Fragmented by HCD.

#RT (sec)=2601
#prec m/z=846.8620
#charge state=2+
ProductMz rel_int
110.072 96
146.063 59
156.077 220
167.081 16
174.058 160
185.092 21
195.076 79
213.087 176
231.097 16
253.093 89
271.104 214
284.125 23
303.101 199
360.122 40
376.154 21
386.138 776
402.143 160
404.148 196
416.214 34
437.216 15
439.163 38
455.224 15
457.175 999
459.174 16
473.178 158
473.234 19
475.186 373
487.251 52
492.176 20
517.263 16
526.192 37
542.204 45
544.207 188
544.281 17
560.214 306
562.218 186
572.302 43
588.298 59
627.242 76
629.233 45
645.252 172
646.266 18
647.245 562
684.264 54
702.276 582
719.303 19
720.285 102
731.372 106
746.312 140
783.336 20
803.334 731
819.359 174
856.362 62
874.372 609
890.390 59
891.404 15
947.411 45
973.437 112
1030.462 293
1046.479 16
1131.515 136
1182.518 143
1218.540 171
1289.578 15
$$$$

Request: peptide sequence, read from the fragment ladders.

Charge 2+ and m/z 846.8620 put the neutral mass of the precursor at 1691.709 Da.

y series, C-terminal end first, starting from the mass of water plus a proton (19.018):
y1 156.077: +137.059 = H
y2 271.104: +115.027 = D
y3 402.143: +131.039 = M
y4 473.178: +71.035 = A
y5 560.214: +87.036 = S
y6 647.245: +87.031 = S
y7 746.312: +99.067 = V
y8 803.334: +57.022 = G
y9 874.372: +71.038 = A
y10 973.437: +99.065 = V
y11 1030.462: +57.025 = G
y12 1131.515: +101.053 = T
y13 1218.540: +87.025 = S
y14 1289.578: +71.038 = A
From the last y ion to the whole peptide (MH+): 403.14 = a stretch of undetermined residues

b fragments, read from the N-terminus, starting with one proton (1.007):
b1 174.058: +173.051 = M with the terminal +42.01
b2 303.101: +129.043 = E
b3 404.148: +101.047 = T
b4 475.186: +71.038 = A
b5 562.218: +87.032 = S
b7 720.285: +158.067 = a gap consistent with A + S, or G + T
b8 819.359: +99.074 = V
b9 890.390: +71.031 = A
b10 947.411: +57.021 = G
b11 1046.479: +99.068 = V

The matched peptide is (ac)-METASTGVAGVSSAMDH, calculated mass 1691.713 Da.

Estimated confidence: high, 99%
Peaks accounted for:
m/z 457.175: b4-H2O
m/z 386.138: b3-H2O
m/z 803.334: y8
m/z 874.372: y9
m/z 702.276: b7-H2O
m/z 647.245: y6
m/z 475.186: b4
m/z 560.214: y5
m/z 1030.462: y11
m/z 156.077: y1
m/z 271.104: y2
m/z 303.101: b2
m/z 404.148: b3
m/z 544.207: b5-H2O
m/z 562.218: b5
m/z 213.087: ET-H2O internal
m/z 819.359: b8
m/z 645.252: b6-H2O
m/z 1218.540: y13
m/z 402.143: y3
m/z 174.058: b1
m/z 473.178: y4
m/z 746.312: y7
m/z 1131.515: y12
m/z 973.437: y10
m/z 720.285: b7
m/z 110.072: imm H
m/z 253.093: y2-H2O
m/z 856.362: y9-H2O
m/z 146.063: a1
m/z 890.390: b9
m/z 947.411: b10
m/z 542.204: y5-H2O
m/z 629.233: y6-H2O
m/z 376.154: a3
m/z 231.097: ET internal
m/z 1046.479: b11
m/z 1289.578: y14